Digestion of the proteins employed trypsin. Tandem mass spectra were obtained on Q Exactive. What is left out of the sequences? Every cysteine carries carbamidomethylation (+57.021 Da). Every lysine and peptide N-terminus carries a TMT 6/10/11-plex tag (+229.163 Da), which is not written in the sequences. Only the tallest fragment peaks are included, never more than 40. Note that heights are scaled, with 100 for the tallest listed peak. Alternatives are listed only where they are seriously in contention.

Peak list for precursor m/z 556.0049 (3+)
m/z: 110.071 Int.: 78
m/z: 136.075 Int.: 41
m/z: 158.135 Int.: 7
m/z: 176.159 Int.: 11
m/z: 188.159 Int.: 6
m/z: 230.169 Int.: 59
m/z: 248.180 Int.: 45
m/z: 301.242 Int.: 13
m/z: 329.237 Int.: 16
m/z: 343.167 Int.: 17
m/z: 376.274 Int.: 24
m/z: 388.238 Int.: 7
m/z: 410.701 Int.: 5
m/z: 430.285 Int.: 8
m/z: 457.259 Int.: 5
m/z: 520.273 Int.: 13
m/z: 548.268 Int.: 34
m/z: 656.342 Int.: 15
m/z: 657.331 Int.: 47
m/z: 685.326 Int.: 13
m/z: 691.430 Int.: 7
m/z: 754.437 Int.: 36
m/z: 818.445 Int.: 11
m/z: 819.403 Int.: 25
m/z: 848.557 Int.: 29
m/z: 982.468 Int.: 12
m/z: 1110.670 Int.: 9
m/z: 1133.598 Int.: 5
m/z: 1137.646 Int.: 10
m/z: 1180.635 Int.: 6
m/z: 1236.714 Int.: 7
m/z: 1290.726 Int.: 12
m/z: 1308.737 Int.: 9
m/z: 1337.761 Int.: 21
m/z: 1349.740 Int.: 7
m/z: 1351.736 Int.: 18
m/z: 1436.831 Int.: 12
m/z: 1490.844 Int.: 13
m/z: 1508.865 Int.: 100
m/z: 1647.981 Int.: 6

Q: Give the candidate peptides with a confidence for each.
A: {"VTVSSDKDK": 0.99}

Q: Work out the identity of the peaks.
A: intact tag at 230.17; y3 at 848.56; y1 at 376.27; y8 at 1337.76; b1 at 329.24; a1 at 301.24; b8 at 1290.73; b6 at 818.45; y6 at 1137.65; b2 at 430.29; y7 at 1236.71

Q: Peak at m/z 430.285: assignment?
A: At m/z 430.285: b2, corresponding to the first 2 residues (VT), charge 1+.

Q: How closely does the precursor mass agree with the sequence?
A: The error is +0.7 ppm, given a calculated m/z of 556.0045.